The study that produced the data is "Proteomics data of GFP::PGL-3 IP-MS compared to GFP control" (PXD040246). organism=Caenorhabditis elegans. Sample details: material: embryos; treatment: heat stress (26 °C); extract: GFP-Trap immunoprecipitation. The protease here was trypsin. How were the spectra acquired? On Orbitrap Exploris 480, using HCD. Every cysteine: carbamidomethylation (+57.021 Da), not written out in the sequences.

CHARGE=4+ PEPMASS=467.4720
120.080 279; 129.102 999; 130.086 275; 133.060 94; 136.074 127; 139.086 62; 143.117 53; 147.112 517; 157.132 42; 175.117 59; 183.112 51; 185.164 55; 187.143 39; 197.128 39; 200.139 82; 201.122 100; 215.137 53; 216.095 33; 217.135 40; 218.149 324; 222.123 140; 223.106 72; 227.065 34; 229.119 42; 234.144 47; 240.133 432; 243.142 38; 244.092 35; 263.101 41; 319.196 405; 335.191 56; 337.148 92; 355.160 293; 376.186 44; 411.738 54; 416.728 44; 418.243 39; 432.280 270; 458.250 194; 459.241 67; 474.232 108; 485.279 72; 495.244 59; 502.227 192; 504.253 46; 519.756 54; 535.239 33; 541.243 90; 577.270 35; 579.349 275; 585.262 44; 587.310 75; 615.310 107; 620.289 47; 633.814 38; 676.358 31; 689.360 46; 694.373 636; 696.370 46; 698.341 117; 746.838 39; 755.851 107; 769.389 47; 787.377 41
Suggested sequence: LDQDELDHANHLMTSK (prob. 99%)
Modifications: none
Elemental formula: C77H123N23O29S
Precursor mass error: +0.6 ppm
Cleavages seen: 10 of 15
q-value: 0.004
Protein's organism: Caenorhabditis elegans
Marked peaks:
129.102,y1-H2O
130.086,y1-NH3
147.112,y1
201.122,a2
229.119,b2
234.144,y2
335.191,y3
519.756,y9^2+
577.270,y10^2+
585.262,y15^3+
633.814,y11^2+
698.341,y12^2+
746.838,y13-H2O^2+
755.851,y13^2+